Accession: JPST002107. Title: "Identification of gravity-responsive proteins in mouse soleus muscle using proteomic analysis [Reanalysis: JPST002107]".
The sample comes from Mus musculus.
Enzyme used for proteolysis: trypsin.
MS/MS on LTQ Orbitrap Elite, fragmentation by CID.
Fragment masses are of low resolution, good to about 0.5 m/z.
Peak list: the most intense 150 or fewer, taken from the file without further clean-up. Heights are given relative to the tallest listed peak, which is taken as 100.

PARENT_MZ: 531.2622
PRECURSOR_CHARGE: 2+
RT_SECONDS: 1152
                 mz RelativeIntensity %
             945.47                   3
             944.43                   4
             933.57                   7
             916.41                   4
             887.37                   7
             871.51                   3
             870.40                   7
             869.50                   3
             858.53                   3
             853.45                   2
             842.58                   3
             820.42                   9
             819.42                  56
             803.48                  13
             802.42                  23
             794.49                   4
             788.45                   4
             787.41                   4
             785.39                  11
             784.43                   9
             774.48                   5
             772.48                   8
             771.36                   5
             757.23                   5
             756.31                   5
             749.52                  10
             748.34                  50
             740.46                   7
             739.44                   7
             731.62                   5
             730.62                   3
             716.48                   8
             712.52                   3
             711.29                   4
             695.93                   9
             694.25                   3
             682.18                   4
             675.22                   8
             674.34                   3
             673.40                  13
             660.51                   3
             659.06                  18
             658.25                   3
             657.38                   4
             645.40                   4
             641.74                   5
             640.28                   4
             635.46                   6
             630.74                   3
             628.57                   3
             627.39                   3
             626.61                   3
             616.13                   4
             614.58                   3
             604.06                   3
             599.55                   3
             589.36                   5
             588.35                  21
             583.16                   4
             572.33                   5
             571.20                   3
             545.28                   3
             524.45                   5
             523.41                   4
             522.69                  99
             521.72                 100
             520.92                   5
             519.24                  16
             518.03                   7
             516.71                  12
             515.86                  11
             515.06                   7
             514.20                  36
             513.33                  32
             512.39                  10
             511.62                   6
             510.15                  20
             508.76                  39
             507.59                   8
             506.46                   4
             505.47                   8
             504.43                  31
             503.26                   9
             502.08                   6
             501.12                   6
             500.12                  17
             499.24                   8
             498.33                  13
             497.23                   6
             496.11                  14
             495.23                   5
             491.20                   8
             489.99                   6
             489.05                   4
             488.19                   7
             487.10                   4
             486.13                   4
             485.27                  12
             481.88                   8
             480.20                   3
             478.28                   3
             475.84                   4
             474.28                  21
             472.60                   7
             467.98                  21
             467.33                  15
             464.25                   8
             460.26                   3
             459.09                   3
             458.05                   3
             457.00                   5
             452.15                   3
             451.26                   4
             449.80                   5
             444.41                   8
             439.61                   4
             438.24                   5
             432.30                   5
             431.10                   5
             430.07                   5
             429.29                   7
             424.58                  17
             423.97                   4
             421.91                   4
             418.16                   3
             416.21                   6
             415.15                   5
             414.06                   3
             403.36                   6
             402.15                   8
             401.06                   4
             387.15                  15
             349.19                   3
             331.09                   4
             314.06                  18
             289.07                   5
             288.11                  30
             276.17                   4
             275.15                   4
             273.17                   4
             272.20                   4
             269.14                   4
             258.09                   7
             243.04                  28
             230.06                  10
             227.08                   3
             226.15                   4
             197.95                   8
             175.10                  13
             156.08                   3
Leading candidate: (cam)-ANAC(cam)NSVIR
Confidence: 85%
Other candidates: anything else (confidence 15%)
Mods: carbamidomethylation on the N-terminus and carbamidomethylation on C4 | Molecular formula: C41H72N16O15S | Monoisotopic mass: 1060.5084 Da | Precursor mass error: +1.4 ppm | Explained intensity: 25% | Bond coverage: 7 of 8 | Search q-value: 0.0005 | From protein: Sarcoplasmic/endoplasmic reticulum calcium ATPase 1 (Atp2a1, Q8R429) | Protein's organism: Mus musculus | Residues the ladder does not order: N5-S6
Assignments: 175.10 y1 | 226.15 b2-NH3 | 243.04 b2 | 288.11 y2 | 314.06 b3 | 387.15 y3 | 467.33 y8²⁺ | 474.28 y4 or b4 | 588.35 y5 | 589.36 y5 iso1 | 675.22 b6 | 748.34 y6 | 749.52 y6 iso1 | 756.31 b7-H2O | 802.42 y7-NH3 | 803.48 y7-NH3 iso1 | 819.42 y7 | 820.42 y7 iso1 | 887.37 b8